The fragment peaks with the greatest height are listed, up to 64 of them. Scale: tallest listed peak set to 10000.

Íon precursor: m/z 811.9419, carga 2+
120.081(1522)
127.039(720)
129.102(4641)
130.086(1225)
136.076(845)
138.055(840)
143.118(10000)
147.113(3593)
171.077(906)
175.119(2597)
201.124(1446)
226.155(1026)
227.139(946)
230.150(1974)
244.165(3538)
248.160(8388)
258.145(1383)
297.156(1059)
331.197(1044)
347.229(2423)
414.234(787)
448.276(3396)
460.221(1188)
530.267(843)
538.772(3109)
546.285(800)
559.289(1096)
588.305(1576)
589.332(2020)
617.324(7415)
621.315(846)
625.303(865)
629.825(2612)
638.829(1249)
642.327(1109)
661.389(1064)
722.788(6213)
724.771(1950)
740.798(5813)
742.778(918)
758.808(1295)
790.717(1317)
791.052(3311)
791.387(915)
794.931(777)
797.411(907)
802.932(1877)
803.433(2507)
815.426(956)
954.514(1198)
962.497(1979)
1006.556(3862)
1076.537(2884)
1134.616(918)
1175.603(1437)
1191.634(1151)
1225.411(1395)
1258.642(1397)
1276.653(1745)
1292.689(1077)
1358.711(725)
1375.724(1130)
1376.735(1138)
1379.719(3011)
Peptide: TK(me)STGGAPTFNVTVTK (confidence 0.90)
Modifications: methylation on K2 | Mass error: +1.1 ppm | Matched intensity: 64% | Backbone bonds with an ion: 13 of 15 | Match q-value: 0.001 | Precursor neutral mass: 1621.869 Da
Peak assignments:
* 120.08 = imm F
* 129.10 = y1-H2O
* 130.09 = y1-NH3
* 147.11 = y1
* 201.12 = VT internal
* 226.16 = b2-H2O
* 227.14 = b2-NH3
* 230.15 = y2-H2O
* 244.17 = b2
* 248.16 = y2
* 331.20 = b3
* 347.23 = y3
* 414.23 = b4-H2O
* 448.28 = y4
* 460.22 = PTFN internal
* 538.77 = b11(2+)
* 546.29 = b6
* 559.29 = PTFNV internal
* 588.31 = b12(2+)
* 589.33 = a7
* 617.32 = b7
* 629.83 = b13-H2O(2+)
* 638.83 = b13(2+)
* 661.39 = y6
* 797.41 = b9-H2O
* 802.93 = precursor-H2O(2+)
* 803.43 = precursor-NH3(2+)
* 815.43 = b9
* 962.50 = b10
* 1006.56 = y9
* 1076.54 = b11
* 1134.62 = y11
* 1175.60 = b12
* 1191.63 = y12
* 1258.64 = b13-H2O
* 1276.65 = b13
* 1292.69 = y13
* 1375.72 = b14
* 1376.74 = b14 13C
* 1379.72 = y14

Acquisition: The sample comes from Homo sapiens. Conditions of this sample: material: lung tissue, laser capture microdissected; clinical group: non-fibrotic control. Protease for the digest: trypsin. Fragment spectra were generated by HCD and measured on Q Exactive HF.